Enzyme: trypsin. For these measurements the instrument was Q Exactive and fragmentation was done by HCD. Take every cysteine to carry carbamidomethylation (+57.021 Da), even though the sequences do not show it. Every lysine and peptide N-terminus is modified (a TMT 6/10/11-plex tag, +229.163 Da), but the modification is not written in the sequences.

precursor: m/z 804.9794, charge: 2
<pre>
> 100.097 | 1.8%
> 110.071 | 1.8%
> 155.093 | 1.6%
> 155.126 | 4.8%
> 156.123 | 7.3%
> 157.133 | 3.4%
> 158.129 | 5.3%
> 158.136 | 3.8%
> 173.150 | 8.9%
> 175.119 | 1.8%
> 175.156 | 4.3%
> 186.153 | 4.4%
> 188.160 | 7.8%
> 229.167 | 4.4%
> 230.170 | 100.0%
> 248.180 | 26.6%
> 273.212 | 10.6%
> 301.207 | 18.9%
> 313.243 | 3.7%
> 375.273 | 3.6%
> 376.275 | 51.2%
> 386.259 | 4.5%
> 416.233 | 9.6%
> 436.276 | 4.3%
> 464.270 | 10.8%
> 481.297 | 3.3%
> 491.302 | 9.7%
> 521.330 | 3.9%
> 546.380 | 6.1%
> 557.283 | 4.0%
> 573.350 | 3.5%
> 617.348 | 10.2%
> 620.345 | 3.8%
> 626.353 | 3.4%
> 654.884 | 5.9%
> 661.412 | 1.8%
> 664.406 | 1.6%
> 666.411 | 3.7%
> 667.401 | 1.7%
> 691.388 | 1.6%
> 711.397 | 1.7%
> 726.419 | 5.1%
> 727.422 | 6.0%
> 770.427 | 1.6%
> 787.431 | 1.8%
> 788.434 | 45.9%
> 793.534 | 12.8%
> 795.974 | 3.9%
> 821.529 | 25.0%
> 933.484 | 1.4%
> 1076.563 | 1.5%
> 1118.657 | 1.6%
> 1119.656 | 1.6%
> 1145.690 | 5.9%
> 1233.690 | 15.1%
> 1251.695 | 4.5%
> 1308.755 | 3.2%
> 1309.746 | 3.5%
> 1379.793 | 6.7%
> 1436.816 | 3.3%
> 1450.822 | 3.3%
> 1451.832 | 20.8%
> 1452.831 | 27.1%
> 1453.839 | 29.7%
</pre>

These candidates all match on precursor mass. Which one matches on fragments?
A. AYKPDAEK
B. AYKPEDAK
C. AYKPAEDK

Select C (AYKPAEDK). Matching the b and y ions to the spectrum gives 12 for A, 12 for B and 15 for C.

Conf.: 99%
Assigned peaks: 230.17 [intact tag], 273.21 [a1], 301.21 [b1], 376.28 [y1], 436.28 [a2], 464.27 [b2], 491.30 [y2], 521.33 [int(YK)], 573.35 [y6²⁺], 617.35 [b7²⁺], 620.35 [y3], 654.88 [y7²⁺], 691.39 [y4], 770.43 [y5-H2O], 788.43 [y5], 793.53 [a3], 795.97 [precursor-H2O²⁺], 821.53 [b3], 1118.66 [b6], 1119.66 [b6 13C], 1145.69 [y6], 1233.69 [b7], 1308.76 [y7], 1309.75 [y7 13C]